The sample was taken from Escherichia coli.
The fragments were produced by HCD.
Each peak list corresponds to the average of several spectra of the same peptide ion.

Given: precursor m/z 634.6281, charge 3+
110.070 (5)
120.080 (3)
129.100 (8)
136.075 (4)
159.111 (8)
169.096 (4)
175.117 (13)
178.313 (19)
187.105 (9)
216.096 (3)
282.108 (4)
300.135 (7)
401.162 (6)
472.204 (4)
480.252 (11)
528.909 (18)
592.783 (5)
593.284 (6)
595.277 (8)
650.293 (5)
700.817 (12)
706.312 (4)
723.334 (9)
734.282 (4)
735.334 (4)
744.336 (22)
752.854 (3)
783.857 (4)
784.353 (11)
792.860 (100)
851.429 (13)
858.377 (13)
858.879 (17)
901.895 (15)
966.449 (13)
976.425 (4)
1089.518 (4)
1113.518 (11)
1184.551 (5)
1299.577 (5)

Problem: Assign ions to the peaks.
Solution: 175.117: y1 | 480.252: y4 | 595.277: y5 | 723.334: y6 | 851.429: y7 | 966.449: y8 | 1113.518: y9 | 1184.551: y10 | 592.783: y10²⁺ | 1299.577: y11 | 650.293: y11²⁺ | 700.817: y12²⁺ | 744.336: y13²⁺ | 792.860: y14²⁺ | 528.909: y14³⁺ | 858.377: y15²⁺ | 901.895: y16²⁺ | 187.105: b2 | 706.312: y6-NH3 | 735.334: y13-H2O²⁺ | 783.857: y14-H2O²⁺ | 784.353: y14-NH3²⁺ | 169.096: b2-H2O | 300.135: b3-H2O | 159.111: a2 | 401.162: internal PSTD | 472.204: internal PSTDA | 120.080: imm(F) | 136.075: imm(Y) | 593.284: y10²⁺ iso1 | 858.879: y15²⁺ iso1

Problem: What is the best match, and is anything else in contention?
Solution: VSMPSTDAFDKQDAAYR
Reliability: 99%
Alternative assignments: nothing close